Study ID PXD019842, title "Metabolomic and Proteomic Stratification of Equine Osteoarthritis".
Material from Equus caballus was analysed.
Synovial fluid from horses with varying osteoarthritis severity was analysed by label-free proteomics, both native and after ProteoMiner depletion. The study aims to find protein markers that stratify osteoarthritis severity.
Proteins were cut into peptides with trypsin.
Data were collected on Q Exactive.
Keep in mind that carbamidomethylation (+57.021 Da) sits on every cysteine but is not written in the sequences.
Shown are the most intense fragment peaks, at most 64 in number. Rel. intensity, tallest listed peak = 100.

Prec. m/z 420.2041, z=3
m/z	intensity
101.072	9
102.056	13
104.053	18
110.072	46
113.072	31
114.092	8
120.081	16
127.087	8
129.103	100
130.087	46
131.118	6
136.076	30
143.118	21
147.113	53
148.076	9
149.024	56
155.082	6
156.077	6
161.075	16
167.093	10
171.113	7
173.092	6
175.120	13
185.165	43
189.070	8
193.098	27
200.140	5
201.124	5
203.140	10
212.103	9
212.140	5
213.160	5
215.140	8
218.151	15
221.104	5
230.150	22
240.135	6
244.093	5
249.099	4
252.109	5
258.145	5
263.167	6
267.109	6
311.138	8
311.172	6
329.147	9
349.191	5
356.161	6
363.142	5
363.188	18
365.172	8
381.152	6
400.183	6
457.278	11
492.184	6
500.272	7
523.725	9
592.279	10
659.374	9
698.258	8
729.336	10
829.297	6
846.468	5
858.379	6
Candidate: VLGMEHNEMAK
Probability correct: 0.99
Alternatives: none found
Modified residues: none; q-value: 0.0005; Protein: 6-phosphogluconate dehydrogenase, decarboxylating (PGD, A0A9L0TPP8); Location: 265-275; Residues the ladder does not order: V1-L2, G3-M4, N7-E8
Fragment assignments:
101.072	9	unassigned
102.056	13	immonium E
104.053	18	immonium M
110.072	46	immonium H
113.072	31	unassigned
114.092	8	unassigned
120.081	16	unassigned
127.087	8	unassigned
129.103	100	y1-H2O
130.087	46	y1-NH3
131.118	6	unassigned
136.076	30	unassigned
143.118	21	unassigned
147.113	53	y1
148.076	9	unassigned
149.024	56	unassigned
155.082	6	unassigned
156.077	6	unassigned
161.075	16	unassigned
167.093	10	unassigned
171.113	7	unassigned
173.092	6	unassigned
175.120	13	unassigned
185.165	43	a2
189.070	8	unassigned
193.098	27	unassigned
200.140	5	y2-H2O
201.124	5	y2-NH3
203.140	10	unassigned
212.103	9	unassigned
212.140	5	unassigned
213.160	5	b2
215.140	8	unassigned
218.151	15	y2
221.104	5	unassigned
230.150	22	unassigned
240.135	6	unassigned
244.093	5	unassigned
249.099	4	unassigned
252.109	5	unassigned
258.145	5	unassigned
263.167	6	unassigned
267.109	6	unassigned
311.138	8	unassigned
311.172	6	unassigned
329.147	9	unassigned
349.191	5	y3
356.161	6	unassigned
363.142	5	internal EHN-H2O
363.188	18	unassigned
365.172	8	y6++
381.152	6	internal EHN
400.183	6	unassigned
457.278	11	unassigned
492.184	6	unassigned
500.272	7	unassigned
523.725	9	y9++
592.279	10	y5
659.374	9	unassigned
698.258	8	unassigned
729.336	10	y6
829.297	6	unassigned
846.468	5	unassigned
858.379	6	y7